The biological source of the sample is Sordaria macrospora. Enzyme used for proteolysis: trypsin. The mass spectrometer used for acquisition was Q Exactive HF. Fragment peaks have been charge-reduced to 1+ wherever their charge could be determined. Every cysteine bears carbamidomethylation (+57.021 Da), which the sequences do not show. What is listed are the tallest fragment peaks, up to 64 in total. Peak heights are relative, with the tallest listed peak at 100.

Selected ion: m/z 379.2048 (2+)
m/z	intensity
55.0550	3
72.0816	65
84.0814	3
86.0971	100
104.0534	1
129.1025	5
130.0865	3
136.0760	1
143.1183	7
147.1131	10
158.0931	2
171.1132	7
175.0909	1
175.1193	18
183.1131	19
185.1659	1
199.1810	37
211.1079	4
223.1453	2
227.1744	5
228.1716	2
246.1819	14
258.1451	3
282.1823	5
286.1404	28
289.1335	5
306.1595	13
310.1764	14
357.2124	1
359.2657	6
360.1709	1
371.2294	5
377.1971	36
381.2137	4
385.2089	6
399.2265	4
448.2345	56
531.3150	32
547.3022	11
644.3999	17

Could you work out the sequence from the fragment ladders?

With a charge of 2+, the precursor at m/z 379.2048 amounts to 756.395 Da as a neutral molecule.

For the y series, read from the C-terminus and start from water plus a proton (19.018):
y1 175.1193: +156.1015 = R
y2 306.1595: +131.0402 = M
y3 377.1971: +71.0376 = A
y4 448.2345: +71.0374 = A
y5 547.3022: +99.0677 = V
Interval from the last y ion to the full peptide (MH+): 210.10 = a gap, left open

b ladder, starting at 1.007 for a proton, read from the N-terminus:
b? 211.1079: +210.1006 = a gap, left open
b? 310.1764: +99.0685 = V
b? 381.2137: +71.0373 = A
(MH+ - H2O) less the final b ion: 358.18 = a gap, left open

The steps fix [gap 210.1006]VAAMR, where a mass stands for residues that they leave open.

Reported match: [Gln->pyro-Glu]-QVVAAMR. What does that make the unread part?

The gap of 210.1006 is [Gln->pyro-Glu]-QV, calculated 210.100.
Whole peptide: calculated 756.395 Da, measured 756.395.

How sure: 0.99
Marked peaks:
Imm-V: 72.0816
Imm-M: 104.0534
internal VA-CO: 143.1183
y1-NH3: 158.0931
internal VA: 171.1132
y1: 175.1193
a2: 183.1131
b2: 211.1079
a3: 282.1823
y2-NH3: 289.1335
y2: 306.1595
b3: 310.1764
y3-NH3: 360.1709
y3: 377.1971
b4: 381.2137
y4: 448.2345
y5: 547.3022